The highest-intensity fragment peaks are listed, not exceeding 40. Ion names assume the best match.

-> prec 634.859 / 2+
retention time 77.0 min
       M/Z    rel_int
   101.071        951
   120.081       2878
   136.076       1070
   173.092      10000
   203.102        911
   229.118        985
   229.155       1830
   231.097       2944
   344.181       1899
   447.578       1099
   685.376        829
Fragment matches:
- 173.092: y2+ +PG
- 231.097: b2+ +TE
- 344.181: b3+ +L
- 685.376: b6+ +LLD
- 203.102: a2+
- 229.118: internal LD
- 101.071: imm Q
Proposed peptide: TELLLDLAQVPG (fairly high, 90%)
PTMs: none; Chemical formula: C57H97N13O19; Source protein: Elongator protein 3/MiaB/NifB (Synpcc7942_0877, Q31PW2); Protein positions: 197-208; Cleavage: one end was not made by the enzyme; Stretches of unproven order: T1-E2, L4-D6, L7-V10, P11-G12

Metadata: Organism of origin: Synechococcus elongatus PCC 7942 = FACHB-805. Sample conditions: strain: PCC 7942; material: isolated thylakoid membranes; genotype: wild type; medium: BG11; treatment: growth light (40 µmol photons m-2 s-1); time: 14 days. Digestion of the proteins employed trypsin. The measurements were made on Q Exactive.